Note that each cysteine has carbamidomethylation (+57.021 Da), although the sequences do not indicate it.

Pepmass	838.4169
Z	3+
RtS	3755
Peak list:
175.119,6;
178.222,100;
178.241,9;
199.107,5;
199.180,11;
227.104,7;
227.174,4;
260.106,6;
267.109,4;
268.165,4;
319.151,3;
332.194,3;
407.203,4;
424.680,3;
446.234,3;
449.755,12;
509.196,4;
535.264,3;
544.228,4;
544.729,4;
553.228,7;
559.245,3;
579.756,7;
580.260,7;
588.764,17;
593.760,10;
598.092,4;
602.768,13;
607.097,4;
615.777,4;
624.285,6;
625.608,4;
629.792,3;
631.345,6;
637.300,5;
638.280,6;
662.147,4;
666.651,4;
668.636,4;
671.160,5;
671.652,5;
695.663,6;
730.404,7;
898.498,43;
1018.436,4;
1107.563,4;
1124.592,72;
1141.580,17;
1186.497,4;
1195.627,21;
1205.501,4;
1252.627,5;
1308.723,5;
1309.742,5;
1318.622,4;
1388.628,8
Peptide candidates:
1. (carb)-AEEHKHDESVIAPEPAVEVVER (speculative, 30%)
Observed mass: 2512.229 Da
Fragment assignments: 175.119 y1 | 268.165 PAV internal | 449.755 y8^2 | 544.729 b9-H2O^2 | 631.345 y5 | 638.280 b5 | 730.404 y6 | 898.498 y8 | 1107.563 y10-NH3 | 1124.592 y10 | 1195.627 y11 | 1205.501 b10 | 1308.723 y12 | 1318.622 b11

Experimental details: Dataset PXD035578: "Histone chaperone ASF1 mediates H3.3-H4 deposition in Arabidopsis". The origin of the sample is Arabidopsis thaliana. Sample details: strain: Col-0; method: IP-MS, 140 min gradient, Orbitrap. The proteins had been digested by trypsin. Note that fragmentation was by HCD.